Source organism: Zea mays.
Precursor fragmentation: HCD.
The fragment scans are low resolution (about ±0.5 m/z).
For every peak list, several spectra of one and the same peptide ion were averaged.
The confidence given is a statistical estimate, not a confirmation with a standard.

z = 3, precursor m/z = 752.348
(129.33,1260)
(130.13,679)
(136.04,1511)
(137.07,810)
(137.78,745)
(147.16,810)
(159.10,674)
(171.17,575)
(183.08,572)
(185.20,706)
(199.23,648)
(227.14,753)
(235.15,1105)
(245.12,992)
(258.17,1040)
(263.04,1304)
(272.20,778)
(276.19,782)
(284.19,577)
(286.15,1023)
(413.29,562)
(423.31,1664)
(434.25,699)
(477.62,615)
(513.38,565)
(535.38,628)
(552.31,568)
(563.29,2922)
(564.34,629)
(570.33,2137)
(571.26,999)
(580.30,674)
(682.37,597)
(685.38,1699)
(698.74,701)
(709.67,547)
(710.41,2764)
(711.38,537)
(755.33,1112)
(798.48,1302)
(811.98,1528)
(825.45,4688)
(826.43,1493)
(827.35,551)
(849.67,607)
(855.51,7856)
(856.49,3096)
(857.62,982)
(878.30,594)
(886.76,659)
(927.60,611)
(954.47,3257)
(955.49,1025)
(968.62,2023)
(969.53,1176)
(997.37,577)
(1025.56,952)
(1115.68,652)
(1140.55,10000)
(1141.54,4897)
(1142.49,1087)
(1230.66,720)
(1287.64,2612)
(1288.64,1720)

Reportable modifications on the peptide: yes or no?
No, none to report.

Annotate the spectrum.
147.16 (y1 +K) | 276.19 (y2 +E) | 423.31 (y3 +F) | 570.33 (y4 +F) | 685.38 (y5 +D) | 798.48 (y6 +L) | 855.51 (y7 +G) | 968.62 (y8 +L) | 1115.68 (y9 +F) | 1230.66 (y10 +D) | 434.25 (b4) | 563.29 (b5 +E) | 710.41 (b6 +F) | 825.45 (b7 +D) | 413.29 (b7++) | 954.47 (b8 +E) | 1025.56 (b9 +A) | 513.38 (b9++) | 1140.55 (b10 +D) | 1287.64 (b11 +F) | 258.17 (y2-H2O) | 552.31 (y4-H2O) | 535.38 (a5) | 682.37 (a6) | 564.34 (b5 13C) | 571.26 (y4 13C) | 711.38 (b6 13C) | 826.43 (b7 13C) | 856.49 (y7 13C) | 955.49 (b8 13C) | 969.53 (y8 13C) | 1141.54 (b10 13C) | 1288.64 (b11 13C)

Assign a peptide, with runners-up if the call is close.
RGGYEFDEADFLGLDFFEK (very high)

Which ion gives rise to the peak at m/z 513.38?
That peak, m/z 513.38, is b9++: the first 9 residues (RGGYEFDEA), charge 2+.

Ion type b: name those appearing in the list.
b4, b5, b6, b7, b8, b9, b10 and b11.